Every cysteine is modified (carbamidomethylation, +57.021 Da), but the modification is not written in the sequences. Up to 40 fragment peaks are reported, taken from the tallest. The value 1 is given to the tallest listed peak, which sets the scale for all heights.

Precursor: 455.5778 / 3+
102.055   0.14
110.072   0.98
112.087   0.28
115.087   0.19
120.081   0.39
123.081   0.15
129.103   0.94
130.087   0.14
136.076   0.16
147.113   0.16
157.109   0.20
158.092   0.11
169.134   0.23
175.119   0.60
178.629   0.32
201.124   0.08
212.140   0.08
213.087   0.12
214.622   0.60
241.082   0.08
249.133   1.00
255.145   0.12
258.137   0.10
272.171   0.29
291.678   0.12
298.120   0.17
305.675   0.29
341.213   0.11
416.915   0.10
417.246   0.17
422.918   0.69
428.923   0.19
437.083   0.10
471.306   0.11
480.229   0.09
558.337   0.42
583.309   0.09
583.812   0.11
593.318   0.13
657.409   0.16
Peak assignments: 175.119 [y1] | 272.171 [y2] | 471.306 [y4] | 558.337 [y5] | 657.409 [y6] | 157.109 [b2^2] | 214.622 [b3^2] | 298.120 [b4^2] | 158.092 [y1-NH3] | 255.145 [y2-NH3] | 249.133 [b4-H3PO4^2] | 305.675 [b5-H3PO4^2] | 422.918 [precursor-H3PO4^3] | 112.087 [Imm-R-NH3]
Putative peptide: RRDS(+79.97)IVSAKPR
Reliability: firm, 99%
Also possible: none
Formula: C53H98N21O19P
Mass error: +2.2 ppm
Explained intensity: 48%
Protein: Folliculin-interacting protein N-terminal domain-containing protein (NCU07707, Q7S9J9)
Protein positions: 806-816
Protein's organism: Neurospora crassa
Neutral mass: 1363.712 Da

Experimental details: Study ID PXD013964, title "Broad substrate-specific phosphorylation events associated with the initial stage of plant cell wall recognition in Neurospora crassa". The specimen is from Neurospora crassa. Recorded for this sample: strain: FGSC 2489; genotype: wild type; medium: Vogel's salts, pre-grown on 2% sucrose; treatment: cellobiose; dose: 0.5%; time: 2 minute; extract: IMAC phosphopeptide enrichment. Peptides were generated by digestion with trypsin. Which instrument? Q Exactive.